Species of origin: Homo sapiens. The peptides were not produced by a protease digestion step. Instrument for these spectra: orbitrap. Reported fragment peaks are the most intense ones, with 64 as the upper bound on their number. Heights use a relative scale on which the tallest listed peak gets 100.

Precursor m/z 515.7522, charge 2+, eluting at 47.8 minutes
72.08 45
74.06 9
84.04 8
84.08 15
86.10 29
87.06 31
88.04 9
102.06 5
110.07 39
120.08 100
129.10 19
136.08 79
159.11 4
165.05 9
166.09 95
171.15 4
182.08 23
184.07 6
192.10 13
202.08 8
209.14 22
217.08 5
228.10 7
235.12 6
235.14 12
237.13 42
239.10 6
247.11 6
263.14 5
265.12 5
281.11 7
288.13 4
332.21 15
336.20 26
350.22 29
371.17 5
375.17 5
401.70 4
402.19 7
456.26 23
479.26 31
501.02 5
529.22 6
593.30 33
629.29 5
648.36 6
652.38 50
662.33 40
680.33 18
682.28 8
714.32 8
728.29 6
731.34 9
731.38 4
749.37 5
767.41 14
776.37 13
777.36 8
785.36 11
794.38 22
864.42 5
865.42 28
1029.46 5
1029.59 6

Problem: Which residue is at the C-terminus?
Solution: F (phenylalanine).

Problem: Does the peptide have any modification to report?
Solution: No.

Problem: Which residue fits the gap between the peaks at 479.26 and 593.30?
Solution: The residue matching the gap of 114.04 is asparagine (N), residue mass 114.04.

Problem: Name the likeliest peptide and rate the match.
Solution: HVIENSNAF
Estimated confidence: 0.98
Runners-up: n/a

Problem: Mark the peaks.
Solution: y1 at 166.09 | b3 at 350.22 | b4 at 479.26 | b5 at 593.30 | b6 at 680.33 | b7 at 794.38 | b8 at 865.42 | b3-H2O at 332.21 | b6-H2O at 662.33 | b7-H2O at 776.37 | b7-NH3 at 777.36 | a2 at 209.14 | internal-NS-H2O at 184.07 | internal-NS at 202.08 | imm V at 72.08 | imm E-H2O at 84.04 | imm L/I at 86.10 | imm N at 87.06 | imm E at 102.06 | imm H at 110.07 | imm F at 120.08

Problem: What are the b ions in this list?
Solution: b3, b4, b5, b6, b7 and b8.

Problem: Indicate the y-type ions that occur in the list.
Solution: y1.

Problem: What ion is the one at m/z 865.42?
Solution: You are looking at b8 at m/z 865.42, which corresponds to the first 8 residues (HVIENSNA), charge 1+.